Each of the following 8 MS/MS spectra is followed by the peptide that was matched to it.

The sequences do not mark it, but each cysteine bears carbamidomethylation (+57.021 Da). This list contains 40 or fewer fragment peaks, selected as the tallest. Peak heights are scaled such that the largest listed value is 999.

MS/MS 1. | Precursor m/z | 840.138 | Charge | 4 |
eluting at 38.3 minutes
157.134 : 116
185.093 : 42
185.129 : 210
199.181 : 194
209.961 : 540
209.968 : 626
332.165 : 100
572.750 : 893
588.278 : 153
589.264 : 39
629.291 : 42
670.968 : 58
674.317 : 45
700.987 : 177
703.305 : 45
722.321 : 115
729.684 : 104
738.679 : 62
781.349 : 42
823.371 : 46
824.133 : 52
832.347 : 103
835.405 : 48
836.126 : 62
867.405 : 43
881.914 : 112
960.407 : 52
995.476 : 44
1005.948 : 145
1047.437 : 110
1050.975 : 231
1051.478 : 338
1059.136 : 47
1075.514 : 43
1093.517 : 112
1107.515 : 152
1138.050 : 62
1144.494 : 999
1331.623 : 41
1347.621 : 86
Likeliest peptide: LAM[Oxidation]EQQWLHGHPHMHGGHLPSQEDYYSR
Confidence: 90%
Monoisotopic mass: 3356.4992 Da
Cleavages seen: 13 of 27
Protein match: Arginine-glutamic acid dipeptide repeats protein (RERE, Q9P2R6)
Taxon: Homo sapiens
Measured neutral mass: 3356.523 Da
Peak labels: 588.278 -> y(4), 703.305 -> y(5), 832.347 -> y(6), 960.407 -> y(7), 1047.437 -> y(8), 1144.494 -> y(9), 572.750 -> y(9)++, 629.291 -> y(10)++, 823.371 -> y(14)++, 1005.948 -> y(17)++, 670.968 -> y(17)+++, 781.349 -> y(20)+++, 185.129 -> b(2), 332.165 -> b(3), 589.264 -> b(5), 1347.621 -> b(11), 674.317 -> b(11)++, 1050.975 -> b(18)++, 700.987 -> b(18)+++, 1107.515 -> b(19)++, 738.679 -> b(19)+++, 157.134 -> a(2), 824.133 -> precursor-CH4SO++++, 185.093 -> int PS, 1051.478 -> b(18)++ isotope

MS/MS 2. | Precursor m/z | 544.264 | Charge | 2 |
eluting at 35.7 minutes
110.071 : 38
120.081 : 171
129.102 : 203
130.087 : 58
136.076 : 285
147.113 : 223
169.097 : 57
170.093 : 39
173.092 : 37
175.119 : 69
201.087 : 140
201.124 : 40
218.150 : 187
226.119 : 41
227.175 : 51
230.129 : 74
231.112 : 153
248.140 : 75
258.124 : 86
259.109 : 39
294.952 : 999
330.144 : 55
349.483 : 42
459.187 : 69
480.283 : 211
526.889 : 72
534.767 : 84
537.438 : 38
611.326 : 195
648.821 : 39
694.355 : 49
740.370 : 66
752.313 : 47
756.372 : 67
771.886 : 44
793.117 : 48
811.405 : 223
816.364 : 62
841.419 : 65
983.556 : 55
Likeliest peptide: QFAEMYVAK selected as M+1
Confidence: 90%
Monoisotopic mass: 1085.5216 Da
Cleavages seen: 6 of 8
Protein match: Elongation factor 2 (EEF2, P13639)
Taxon: Homo sapiens
Measured neutral mass: 1086.513 Da (M+1 peak)
Peak labels: 147.113 -> y(1), 218.150 -> y(2), 480.283 -> y(4), 611.326 -> y(5), 740.370 -> y(6), 811.405 -> y(7), 129.102 -> y(1)-H2O, 130.087 -> y(1)-NH3, 201.124 -> y(2)-NH3, 258.124 -> b(2)-H2O, 259.109 -> b(2)-NH3, 330.144 -> b(3)-NH3, 459.187 -> b(4)-NH3, 752.313 -> b(6)-H2O, 248.140 -> a(2), 534.767 -> precursor-H2O++, 173.092 -> int AE-CO, 201.087 -> int AE, 120.081 -> F immonium, 136.076 -> Y immonium

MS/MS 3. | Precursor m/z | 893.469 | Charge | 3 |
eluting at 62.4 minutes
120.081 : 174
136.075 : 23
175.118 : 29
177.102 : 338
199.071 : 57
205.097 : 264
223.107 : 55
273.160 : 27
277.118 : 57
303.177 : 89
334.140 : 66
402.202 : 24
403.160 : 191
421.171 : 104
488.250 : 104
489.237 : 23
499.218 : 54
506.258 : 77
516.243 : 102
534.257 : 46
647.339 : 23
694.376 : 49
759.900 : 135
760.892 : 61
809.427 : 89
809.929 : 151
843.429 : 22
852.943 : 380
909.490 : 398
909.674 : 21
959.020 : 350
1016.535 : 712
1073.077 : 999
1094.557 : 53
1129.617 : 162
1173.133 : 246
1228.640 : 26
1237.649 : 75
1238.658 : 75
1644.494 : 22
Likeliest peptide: GFESILDVLSVMYINAQLPREQR
Confidence: 99%
Monoisotopic mass: 2677.3898 Da
Cleavages seen: 13 of 22
Protein match: MTOR-associated protein MEAK7 (MEAK7, Q6P9B6)
Taxon: Homo sapiens
Measured neutral mass: 2677.385 Da
Peak labels: 175.118 -> y(1), 303.177 -> y(2), 694.376 -> y(11)++, 759.900 -> y(12)++, 809.427 -> y(13)++, 852.943 -> y(14)++, 909.490 -> y(15)++, 959.020 -> y(16)++, 1016.535 -> y(17)++, 1073.077 -> y(18)++, 1129.617 -> y(19)++, 1173.133 -> y(20)++, 1237.649 -> y(21)++, 205.097 -> b(2), 334.140 -> b(3), 421.171 -> b(4), 534.257 -> b(5), 647.339 -> b(6), 1228.640 -> y(21)-H2O++, 403.160 -> b(4)-H2O, 516.243 -> b(5)-H2O, 843.429 -> b(8)-H2O, 177.102 -> a(2), 506.258 -> a(5), 277.118 -> int FE, 120.081 -> F immonium, 136.075 -> Y immonium, 809.929 -> y(13)++ isotope

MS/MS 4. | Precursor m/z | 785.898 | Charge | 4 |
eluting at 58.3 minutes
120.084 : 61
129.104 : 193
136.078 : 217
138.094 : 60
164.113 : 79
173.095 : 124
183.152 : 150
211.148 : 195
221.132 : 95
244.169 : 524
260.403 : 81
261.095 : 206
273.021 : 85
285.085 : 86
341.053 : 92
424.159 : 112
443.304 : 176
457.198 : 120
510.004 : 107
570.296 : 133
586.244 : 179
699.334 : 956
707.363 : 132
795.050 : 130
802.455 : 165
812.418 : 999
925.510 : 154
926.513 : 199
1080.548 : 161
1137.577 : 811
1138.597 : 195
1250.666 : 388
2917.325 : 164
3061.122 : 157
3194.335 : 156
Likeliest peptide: LPPMMEIITAEQLMEYLGDYMLDAKPK
Confidence: 90%
Monoisotopic mass: 3139.5354 Da
Cleavages seen: 11 of 26
Protein match: Ubiquitin carboxyl-terminal hydrolase MINDY-2 (MINDY2, Q8NBR6)
Taxon: Homo sapiens
Measured neutral mass: 3139.563 Da
Peak labels: 244.169 -> y(2), 443.304 -> y(4), 802.455 -> y(7), 1080.548 -> y(9), 1137.577 -> y(10), 1250.666 -> y(11), 707.363 -> y(12)++, 211.148 -> b(2), 699.334 -> b(6), 812.418 -> b(7), 925.510 -> b(8), 129.104 -> y(1)-H2O, 183.152 -> a(2), 173.095 -> int TA, 261.095 -> int ME, 424.159 -> int MEY, 457.198 -> int PPMM, 586.244 -> int PPMME, 136.078 -> Y immonium

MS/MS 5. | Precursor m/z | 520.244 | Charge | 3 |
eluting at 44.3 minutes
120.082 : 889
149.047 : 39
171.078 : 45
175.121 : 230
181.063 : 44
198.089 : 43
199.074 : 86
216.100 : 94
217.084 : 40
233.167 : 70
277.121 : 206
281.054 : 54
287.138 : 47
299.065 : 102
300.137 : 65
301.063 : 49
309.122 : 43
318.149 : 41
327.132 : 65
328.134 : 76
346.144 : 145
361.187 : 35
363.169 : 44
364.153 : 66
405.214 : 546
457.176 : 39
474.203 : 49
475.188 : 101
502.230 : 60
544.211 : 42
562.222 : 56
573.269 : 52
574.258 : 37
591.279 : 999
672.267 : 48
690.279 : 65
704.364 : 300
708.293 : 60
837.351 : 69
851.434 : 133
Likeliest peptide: ESFESQFLADTER
Confidence: 99%
Monoisotopic mass: 1557.6947 Da
Cleavages seen: 7 of 12
Protein match: Cullin-1 (CUL1, Q13616)
Taxon: Homo sapiens
Measured neutral mass: 1557.710 Da
Peak labels: 175.121 -> y(1), 405.214 -> y(3), 591.279 -> y(5), 704.364 -> y(6), 851.434 -> y(7), 217.084 -> b(2), 364.153 -> b(3), 708.293 -> b(6), 287.138 -> y(2)-NH3, 502.230 -> y(4)-H2O, 573.269 -> y(5)-H2O, 574.258 -> y(5)-NH3, 199.074 -> b(2)-H2O, 346.144 -> b(3)-H2O, 475.188 -> b(4)-H2O, 562.222 -> b(5)-H2O, 690.279 -> b(6)-H2O, 837.351 -> b(7)-H2O, 198.089 -> int SQ-H2O, 216.100 -> int SQ, 277.121 -> int FE, 363.169 -> int SQF, 120.082 -> F immonium

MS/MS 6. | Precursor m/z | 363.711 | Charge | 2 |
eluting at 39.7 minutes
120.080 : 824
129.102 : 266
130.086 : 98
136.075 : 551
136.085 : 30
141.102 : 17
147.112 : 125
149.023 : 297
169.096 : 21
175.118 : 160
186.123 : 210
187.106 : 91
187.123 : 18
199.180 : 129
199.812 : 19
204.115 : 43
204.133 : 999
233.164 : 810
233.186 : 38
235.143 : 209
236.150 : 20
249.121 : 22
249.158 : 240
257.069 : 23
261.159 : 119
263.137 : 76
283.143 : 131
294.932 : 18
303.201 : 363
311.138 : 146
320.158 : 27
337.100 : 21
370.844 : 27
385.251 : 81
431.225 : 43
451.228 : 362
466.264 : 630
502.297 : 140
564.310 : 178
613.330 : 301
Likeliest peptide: LFYVGK
Confidence: 95%
Monoisotopic mass: 725.4112 Da
Cleavages seen: 5 of 5
Measured neutral mass: 725.407 Da
Peak labels: 147.112 -> y(1), 204.133 -> y(2), 303.201 -> y(3), 466.264 -> y(4), 613.330 -> y(5), 261.159 -> b(2), 129.102 -> y(1)-H2O, 130.086 -> y(1)-NH3, 186.123 -> y(2)-H2O, 187.106 -> y(2)-NH3, 233.164 -> a(2), 235.143 -> int YV-CO, 263.137 -> int YV, 283.143 -> int FY-CO, 311.138 -> int FY, 320.158 -> int YVG, 120.080 -> F immonium, 136.075 -> Y immonium

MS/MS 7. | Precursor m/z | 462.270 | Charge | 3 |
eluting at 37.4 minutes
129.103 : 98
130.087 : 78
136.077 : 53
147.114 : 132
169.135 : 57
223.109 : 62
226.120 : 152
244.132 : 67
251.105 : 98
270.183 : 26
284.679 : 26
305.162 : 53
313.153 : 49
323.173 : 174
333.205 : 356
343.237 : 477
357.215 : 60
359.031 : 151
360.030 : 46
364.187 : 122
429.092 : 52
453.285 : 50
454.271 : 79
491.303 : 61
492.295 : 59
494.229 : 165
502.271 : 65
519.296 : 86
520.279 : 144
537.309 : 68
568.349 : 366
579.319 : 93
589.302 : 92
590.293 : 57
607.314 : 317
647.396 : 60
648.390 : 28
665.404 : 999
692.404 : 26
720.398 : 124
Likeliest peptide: DKSYLLPPQPVK
Confidence: 99%
Monoisotopic mass: 1383.7762 Da
Cleavages seen: 7 of 11
Protein match: Calcipressin-3 (RCAN3, Q9UKA8)
Taxon: Homo sapiens
Measured neutral mass: 1383.788 Da
Peak labels: 147.114 -> y(1), 343.237 -> y(3), 568.349 -> y(5), 284.679 -> y(5)++, 665.404 -> y(6), 333.205 -> y(6)++, 244.132 -> b(2), 494.229 -> b(4), 607.314 -> b(5), 720.398 -> b(6), 129.103 -> y(1)-H2O, 130.087 -> y(1)-NH3, 453.285 -> y(4)-H2O, 454.271 -> y(4)-NH3, 226.120 -> b(2)-H2O, 313.153 -> b(3)-H2O, 589.302 -> b(5)-H2O, 579.319 -> a(5), 692.404 -> a(6), 223.109 -> int SY-CO, 251.105 -> int SY, 323.173 -> int PPQ, 364.187 -> int SYL, 519.296 -> int PPQPV, 136.077 -> Y immonium

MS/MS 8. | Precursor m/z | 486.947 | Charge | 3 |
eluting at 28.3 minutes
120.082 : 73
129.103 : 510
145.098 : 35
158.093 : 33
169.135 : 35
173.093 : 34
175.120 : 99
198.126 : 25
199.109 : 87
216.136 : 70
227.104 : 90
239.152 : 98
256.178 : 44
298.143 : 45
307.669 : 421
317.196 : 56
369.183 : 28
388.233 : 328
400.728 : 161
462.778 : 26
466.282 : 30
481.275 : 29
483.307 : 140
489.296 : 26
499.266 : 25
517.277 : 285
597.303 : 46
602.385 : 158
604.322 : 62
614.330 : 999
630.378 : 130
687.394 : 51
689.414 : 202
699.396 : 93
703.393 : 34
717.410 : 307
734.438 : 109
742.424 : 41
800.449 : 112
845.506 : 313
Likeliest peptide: VRINFSKPEAAAR
Confidence: 99%
Monoisotopic mass: 1457.8103 Da
Cleavages seen: 9 of 12
Protein match: Calcipressin-3 (RCAN3, Q9UKA8)
Taxon: Homo sapiens
Measured neutral mass: 1457.819 Da
Peak labels: 175.120 -> y(1), 317.196 -> y(3), 388.233 -> y(4), 517.277 -> y(5), 614.330 -> y(6), 307.669 -> y(6)++, 742.424 -> y(7), 256.178 -> b(2), 483.307 -> b(4), 630.378 -> b(5), 717.410 -> b(6), 845.506 -> b(7), 158.093 -> y(1)-NH3, 499.266 -> y(5)-H2O, 597.303 -> y(6)-NH3, 239.152 -> b(2)-NH3, 466.282 -> b(4)-NH3, 699.396 -> b(6)-H2O, 462.778 -> b(8)-H2O++, 602.385 -> a(5), 689.414 -> a(6), 481.275 -> precursor-NH3+++, 198.126 -> int SK-H2O, 199.109 -> int PE-CO, 216.136 -> int SK, 227.104 -> int PE, 298.143 -> int PEA, 120.082 -> F immonium

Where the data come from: organism=Homo sapiens. The protease here was trypsin. Fragmentation was carried out by HCD.